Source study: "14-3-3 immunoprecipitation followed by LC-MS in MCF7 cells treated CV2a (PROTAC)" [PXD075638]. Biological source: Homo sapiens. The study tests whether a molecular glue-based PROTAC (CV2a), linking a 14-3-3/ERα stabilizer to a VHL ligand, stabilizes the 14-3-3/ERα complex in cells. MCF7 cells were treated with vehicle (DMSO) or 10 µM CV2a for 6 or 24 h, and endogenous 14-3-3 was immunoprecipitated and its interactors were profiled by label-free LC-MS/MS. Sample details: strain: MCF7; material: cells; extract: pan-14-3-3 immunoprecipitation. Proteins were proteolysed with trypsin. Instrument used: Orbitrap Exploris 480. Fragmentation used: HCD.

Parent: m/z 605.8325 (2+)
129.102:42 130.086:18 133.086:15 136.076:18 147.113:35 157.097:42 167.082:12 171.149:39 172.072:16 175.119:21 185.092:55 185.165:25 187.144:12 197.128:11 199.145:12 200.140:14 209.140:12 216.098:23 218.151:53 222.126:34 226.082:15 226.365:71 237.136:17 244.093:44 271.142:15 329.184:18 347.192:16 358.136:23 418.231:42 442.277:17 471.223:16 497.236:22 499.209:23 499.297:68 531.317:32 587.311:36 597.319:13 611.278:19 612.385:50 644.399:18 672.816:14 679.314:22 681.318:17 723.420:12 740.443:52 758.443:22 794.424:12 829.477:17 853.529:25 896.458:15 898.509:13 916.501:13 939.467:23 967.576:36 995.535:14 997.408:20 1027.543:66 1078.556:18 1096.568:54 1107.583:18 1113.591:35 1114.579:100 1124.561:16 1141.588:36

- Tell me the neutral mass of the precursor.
  1209.650 Da [(m/z − 1.00728) × 2].

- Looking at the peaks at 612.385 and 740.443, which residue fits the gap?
  Subtraction gives 128.058, which matches the residue mass of glutamine (Q) (128.059).

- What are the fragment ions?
  499.297 = y5 | 740.443 = y7 | 612.385 = y6 | 244.093 = b2 | 967.576 = y9 | 853.529 = y8 | 358.136 = b3 | 216.098 = a2 | 175.119 = y1 | 442.277 = y4 | 471.223 = b4 | 226.082 = b2-H2O | 597.319 = parent-NH3²⁺ | 723.420 = y7-NH3

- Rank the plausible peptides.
  1) NENLQLGPLGR, very strong

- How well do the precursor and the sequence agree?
  m/z calculated: 605.8306. Resulting error: +3.2 ppm.

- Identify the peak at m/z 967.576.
  Assignment for m/z 967.576: y9, i.e. the last 9 residues (NLQLGPLGR), charge 1+.